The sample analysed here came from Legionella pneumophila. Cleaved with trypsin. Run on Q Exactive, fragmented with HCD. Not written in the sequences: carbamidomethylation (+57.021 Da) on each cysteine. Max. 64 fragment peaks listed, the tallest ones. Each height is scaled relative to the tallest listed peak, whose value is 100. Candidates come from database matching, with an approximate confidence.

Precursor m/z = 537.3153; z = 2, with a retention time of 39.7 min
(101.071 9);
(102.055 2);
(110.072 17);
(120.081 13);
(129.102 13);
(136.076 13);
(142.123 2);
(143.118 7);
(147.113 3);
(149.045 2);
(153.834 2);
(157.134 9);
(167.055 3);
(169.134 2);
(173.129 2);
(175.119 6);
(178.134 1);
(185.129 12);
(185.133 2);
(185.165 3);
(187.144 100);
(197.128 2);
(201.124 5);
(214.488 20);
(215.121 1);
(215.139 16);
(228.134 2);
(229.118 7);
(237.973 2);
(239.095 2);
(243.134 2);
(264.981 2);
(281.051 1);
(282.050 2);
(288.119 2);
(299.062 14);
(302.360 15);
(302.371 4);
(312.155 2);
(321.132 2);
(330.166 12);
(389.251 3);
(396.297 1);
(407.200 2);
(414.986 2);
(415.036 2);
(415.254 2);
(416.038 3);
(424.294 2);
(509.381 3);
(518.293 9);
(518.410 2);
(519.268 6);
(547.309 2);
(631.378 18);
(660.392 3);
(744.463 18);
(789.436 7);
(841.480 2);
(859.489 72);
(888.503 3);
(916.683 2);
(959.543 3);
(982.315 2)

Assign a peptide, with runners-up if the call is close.
TIDILETIR
Certainty: 99%

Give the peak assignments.
102.055 (E immonium), 175.119 (y1+), 187.144 (a2+), 197.128 (b2-H2O+), 201.124 (int ID-CO), 215.139 (b2+), 229.118 (int ID), 243.134 (int LE), 312.155 (b3-H2O+), 330.166 (b3+), 389.251 (y3+), 518.293 (y4+), 631.378 (y5+), 744.463 (y6+), 841.480 (y7-H2O+), 859.489 (y7+)

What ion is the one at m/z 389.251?
m/z 389.251 is y3+: the last 3 residues (TIR), charge 1+.

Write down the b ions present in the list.
b2 and b3.

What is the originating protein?
Dot/Icm secretion system ATPase DotB (dotB, A0A2S6F362), residues 294 to 302.

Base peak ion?
The peak at m/z 187.144 comes from a2+, that is, the first 2 residues (TI), charge 1+, minus CO.